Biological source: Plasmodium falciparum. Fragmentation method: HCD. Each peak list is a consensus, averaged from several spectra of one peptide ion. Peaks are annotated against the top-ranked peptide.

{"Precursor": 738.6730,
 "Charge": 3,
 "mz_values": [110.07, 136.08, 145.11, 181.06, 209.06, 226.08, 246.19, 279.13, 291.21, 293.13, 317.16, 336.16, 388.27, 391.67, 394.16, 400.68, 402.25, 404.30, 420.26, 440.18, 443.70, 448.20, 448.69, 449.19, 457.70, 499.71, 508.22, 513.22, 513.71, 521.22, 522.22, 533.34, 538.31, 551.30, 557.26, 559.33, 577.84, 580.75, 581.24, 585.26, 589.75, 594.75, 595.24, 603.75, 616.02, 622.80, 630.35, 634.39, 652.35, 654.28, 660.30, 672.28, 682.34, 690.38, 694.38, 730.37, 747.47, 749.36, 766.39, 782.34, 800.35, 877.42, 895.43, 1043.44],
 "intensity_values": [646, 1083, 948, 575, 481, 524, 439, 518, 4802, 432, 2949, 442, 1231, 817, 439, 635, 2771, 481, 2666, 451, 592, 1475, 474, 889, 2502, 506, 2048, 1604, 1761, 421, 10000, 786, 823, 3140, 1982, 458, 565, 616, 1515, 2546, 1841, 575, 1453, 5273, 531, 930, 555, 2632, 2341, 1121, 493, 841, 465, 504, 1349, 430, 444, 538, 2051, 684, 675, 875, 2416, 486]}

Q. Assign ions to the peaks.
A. 291.21: y1 +K[iTRAQ4plex] | 420.26: y2 +E | 551.30: y3 +M | 652.35: y4 +T | 766.39: y5 +N | 895.43: y6 +E | 317.16: b2 +[iTRAQ4plex]-GD | 448.20: b3 +M | 585.26: b4 +H | 293.13: b4^2 | 672.28: b5 +S | 800.35: b6 +Q | 400.68: b6^2 | 457.70: b7^2 +N | 1043.44: b8 +E | 522.22: b8^2 | 603.75: b9^2 +Y | 660.30: b10^2 +I | 402.25: y2-H2O | 749.36: y5-NH3 | 877.42: y6-H2O | 654.28: b5-H2O | 782.34: b6-H2O | 391.67: b6-H2O^2 | 448.69: b7-H2O^2 | 449.19: b7-NH3^2 | 513.22: b8-H2O^2 | 513.71: b8-NH3^2 | 594.75: b9-H2O^2 | 595.24: b9-NH3^2 | 557.26: a4 | 110.07: immonium H | 136.08: immonium Y | 145.11: intact tag

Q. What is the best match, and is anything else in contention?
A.
  [iTRAQ4plex]-GDMHSQNEYIENTMEK[iTRAQ4plex], probability 99%